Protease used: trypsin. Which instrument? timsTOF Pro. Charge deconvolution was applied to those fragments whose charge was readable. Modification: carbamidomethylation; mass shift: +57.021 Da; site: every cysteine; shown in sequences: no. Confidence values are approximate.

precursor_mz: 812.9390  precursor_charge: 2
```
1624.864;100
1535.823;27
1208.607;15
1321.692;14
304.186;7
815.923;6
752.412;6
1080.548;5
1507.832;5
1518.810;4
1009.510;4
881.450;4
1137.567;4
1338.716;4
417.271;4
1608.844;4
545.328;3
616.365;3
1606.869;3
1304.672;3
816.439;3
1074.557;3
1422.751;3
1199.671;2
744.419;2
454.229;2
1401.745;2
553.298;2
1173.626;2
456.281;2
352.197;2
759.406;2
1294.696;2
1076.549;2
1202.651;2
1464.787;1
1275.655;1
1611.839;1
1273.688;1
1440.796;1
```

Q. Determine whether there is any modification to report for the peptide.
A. Yes, this peptide has hydroxyisobutyrylation on K14.

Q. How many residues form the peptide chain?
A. It contains 15 residues.

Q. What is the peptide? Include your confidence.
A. THLPGFVEQAGALK(hib)A, probability 90%

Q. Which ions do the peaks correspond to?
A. y2 304.186; b3 352.197; y3 417.271; GALK(hib) internal 456.281; y5 545.328; y6 616.365; y7 744.419; b7 752.412; b14-H2O(2+) 759.406; b8 881.450; b9 1009.510; b10 1080.548; b11 1137.567; b12 1208.607; y12 1273.688; b13-NH3 1304.672; b13 1321.692; a14 1507.832; b14-NH3 1518.810; b14 1535.823; precursor 1624.864

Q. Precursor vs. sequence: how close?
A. The m/z should be 812.9383 in theory, so the error is +0.9 ppm.

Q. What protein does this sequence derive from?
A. Peroxiredoxin-5, mitochondrial (Prdx5, P99029), residues 99 to 113.

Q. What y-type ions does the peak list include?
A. y2, y3, y5, y6, y7 and y12.

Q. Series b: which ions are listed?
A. b3, b7, b8, b9, b10, b11, b12, b13 and b14.